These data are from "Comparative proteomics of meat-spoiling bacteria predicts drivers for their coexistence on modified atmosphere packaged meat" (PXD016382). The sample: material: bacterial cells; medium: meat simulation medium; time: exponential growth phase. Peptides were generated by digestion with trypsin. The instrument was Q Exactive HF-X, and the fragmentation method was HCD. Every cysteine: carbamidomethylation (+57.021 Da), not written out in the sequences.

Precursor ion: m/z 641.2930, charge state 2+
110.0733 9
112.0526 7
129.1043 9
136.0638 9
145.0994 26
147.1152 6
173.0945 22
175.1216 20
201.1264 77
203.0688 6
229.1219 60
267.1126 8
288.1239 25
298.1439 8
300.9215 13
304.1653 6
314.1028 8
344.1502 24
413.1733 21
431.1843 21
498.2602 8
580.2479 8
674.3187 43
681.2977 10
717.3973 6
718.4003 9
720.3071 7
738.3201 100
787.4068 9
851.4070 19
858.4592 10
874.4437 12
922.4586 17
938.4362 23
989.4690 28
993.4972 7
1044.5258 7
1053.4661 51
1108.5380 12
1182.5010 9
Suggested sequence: VEDSIGTM(+15.99)EER
How sure: almost certain, 99%
Not ruled out: none found
Calculated monoisotopic mass: 1280.5554 Da | Measured neutral mass: 1280.571 Da
Fragment ions:
y1: 175.1216
a2: 201.1264
internal-DS: 203.0688
b2: 229.1219
y2: 304.1653
b3: 344.1502
b4-H2O: 413.1733
b4: 431.1843
y4: 580.2479
y6-CH4SO: 674.3187
y5: 681.2977
y6-H2O: 720.3071
y6: 738.3201
y7-CH4SO: 787.4068
y7: 851.4070
y8-CH4SO: 874.4437
y8: 938.4362
y9-CH4SO: 989.4690
y9: 1053.4661
y10: 1182.5010